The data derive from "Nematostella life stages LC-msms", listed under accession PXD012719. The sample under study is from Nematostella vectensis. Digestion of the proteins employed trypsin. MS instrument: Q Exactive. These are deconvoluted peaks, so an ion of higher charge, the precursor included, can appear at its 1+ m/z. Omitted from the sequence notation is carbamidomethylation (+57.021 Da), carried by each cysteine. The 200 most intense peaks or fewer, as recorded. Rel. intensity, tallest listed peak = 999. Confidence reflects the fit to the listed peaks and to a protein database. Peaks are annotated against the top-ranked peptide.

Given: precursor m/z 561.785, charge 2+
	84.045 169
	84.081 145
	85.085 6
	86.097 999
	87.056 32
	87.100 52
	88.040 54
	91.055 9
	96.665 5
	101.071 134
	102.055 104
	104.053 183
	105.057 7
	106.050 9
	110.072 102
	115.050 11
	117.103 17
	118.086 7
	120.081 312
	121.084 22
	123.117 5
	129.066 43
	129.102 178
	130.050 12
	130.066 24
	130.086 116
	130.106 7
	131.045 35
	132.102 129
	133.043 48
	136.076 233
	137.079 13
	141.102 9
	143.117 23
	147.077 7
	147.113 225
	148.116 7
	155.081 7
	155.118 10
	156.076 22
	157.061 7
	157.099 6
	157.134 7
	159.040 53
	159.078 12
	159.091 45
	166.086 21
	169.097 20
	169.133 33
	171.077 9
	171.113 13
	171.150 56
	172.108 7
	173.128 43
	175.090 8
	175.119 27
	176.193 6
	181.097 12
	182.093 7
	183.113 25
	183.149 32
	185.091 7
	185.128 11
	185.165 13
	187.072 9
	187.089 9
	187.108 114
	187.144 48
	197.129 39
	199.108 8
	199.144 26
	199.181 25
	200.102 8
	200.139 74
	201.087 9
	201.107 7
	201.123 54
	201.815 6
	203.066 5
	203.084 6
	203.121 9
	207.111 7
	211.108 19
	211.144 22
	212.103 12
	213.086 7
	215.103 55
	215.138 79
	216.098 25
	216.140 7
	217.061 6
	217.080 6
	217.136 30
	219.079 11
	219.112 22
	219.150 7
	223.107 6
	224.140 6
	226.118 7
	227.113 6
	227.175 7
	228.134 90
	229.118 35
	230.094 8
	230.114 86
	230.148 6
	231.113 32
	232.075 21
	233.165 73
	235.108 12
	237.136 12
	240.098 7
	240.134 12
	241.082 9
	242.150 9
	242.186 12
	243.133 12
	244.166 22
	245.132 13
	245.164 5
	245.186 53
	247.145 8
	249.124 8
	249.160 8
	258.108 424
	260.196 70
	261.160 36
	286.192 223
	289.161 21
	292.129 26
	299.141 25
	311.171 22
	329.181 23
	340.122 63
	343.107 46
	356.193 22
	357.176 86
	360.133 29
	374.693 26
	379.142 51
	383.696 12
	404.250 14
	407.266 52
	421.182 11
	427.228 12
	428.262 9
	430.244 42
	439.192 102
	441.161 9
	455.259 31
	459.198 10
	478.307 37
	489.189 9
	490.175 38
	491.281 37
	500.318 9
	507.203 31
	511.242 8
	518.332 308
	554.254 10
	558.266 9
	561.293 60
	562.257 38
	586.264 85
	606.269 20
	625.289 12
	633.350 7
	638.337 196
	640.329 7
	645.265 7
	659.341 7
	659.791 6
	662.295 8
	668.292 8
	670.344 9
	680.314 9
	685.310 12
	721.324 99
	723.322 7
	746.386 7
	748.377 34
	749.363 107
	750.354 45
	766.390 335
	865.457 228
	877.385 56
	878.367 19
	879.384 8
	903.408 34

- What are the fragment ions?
  147.113 y1 | 260.196 y2 | 407.266 y3 | 478.307 y4 | 638.337 y5 | 766.390 y6 | 383.696 y6²⁺ | 865.457 y7 | 159.040 b1 | 258.108 b2 | 357.176 b3 | 645.265 b5 | 129.102 y1-H2O | 130.086 y1-NH3 | 242.186 y2-H2O | 749.363 y6-NH3 | 240.098 b2-H2O | 131.045 a1 | 230.114 a2 | 329.181 a3 | 171.150 internal-VV-CO | 199.144 internal-VV | 200.139 internal-VQ-CO | 219.112 internal-AF | 228.134 internal-VQ | 232.075 internal-CA | 233.165 internal-FI-CO | 261.160 internal-FI | 360.133 internal-QCA | 379.142 internal-CAF | 507.203 internal-QCAF | 84.045 Imm-Q-NH3 | 84.081 Imm-K-NH3 | 86.097 Imm-L/I | 88.040 Imm-D | 101.071 Imm-Q | 120.081 Imm-F | 133.043 Imm-C(cam) | 85.085 Imm-K-NH3 13C | 87.100 Imm-L/I 13C | 121.084 Imm-F 13C | 148.116 y1 13C

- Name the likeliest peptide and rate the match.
  - [+43.0058]-DVVQCAFIK, probability 85%

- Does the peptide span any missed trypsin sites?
  Missed sites: 0.

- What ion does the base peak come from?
  The signal at m/z 86.097 is annotated Imm-L/I: the immonium ion of leucine or isoleucine.